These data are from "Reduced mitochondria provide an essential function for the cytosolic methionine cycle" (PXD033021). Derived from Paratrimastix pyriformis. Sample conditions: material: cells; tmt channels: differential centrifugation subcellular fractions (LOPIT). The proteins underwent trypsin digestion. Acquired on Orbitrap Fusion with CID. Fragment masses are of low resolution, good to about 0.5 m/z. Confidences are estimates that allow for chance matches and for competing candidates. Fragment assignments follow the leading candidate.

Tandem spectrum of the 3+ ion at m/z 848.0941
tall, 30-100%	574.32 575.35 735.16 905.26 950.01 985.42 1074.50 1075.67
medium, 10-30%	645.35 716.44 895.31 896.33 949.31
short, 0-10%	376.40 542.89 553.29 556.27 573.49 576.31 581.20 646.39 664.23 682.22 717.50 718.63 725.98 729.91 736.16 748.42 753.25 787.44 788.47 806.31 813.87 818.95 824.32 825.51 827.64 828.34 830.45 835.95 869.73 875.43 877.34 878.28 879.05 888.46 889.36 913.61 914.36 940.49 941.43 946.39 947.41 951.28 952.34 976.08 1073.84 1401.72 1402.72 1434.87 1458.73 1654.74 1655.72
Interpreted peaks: 574.32: y3 | 985.42: b18(2+) | 1074.50: b8 | 905.26: b16-18(2+) | 1075.67: b8 13C | 735.16: y13(2+) | 575.35: y3 13C | 645.35: y4 | 716.44: y5 | 949.31: b17(2+) | 646.39: y4 13C | 717.50: y5 13C | 787.44: y6 | 940.49: b17-18(2+) | 976.08: b18-18(2+) | 888.46: y7 | 946.39: b7 | 818.95: b14-18(2+) | 788.47: y6 13C | 556.27: y3-18 | 878.28: b15(2+) | 889.36: y7 13C | 875.43: b6 | 947.41: b7 13C | 725.98: y13-18(2+) | 1655.72: b14 13C | 1654.74: b14
Proposed peptide: [TMT6plex]-TGEDDQAQPDDGPVTAAAPTK[TMT6plex]
Confidence in the match: 0.99
Modifications: a TMT 6/10/11-plex tag on the N-terminus and a TMT 6/10/11-plex tag on K21; Formula: C101[13C]8H174N26[15N]2O41; Cleavages seen: 8 of 20; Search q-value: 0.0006; Species: Paratrimastix pyriformis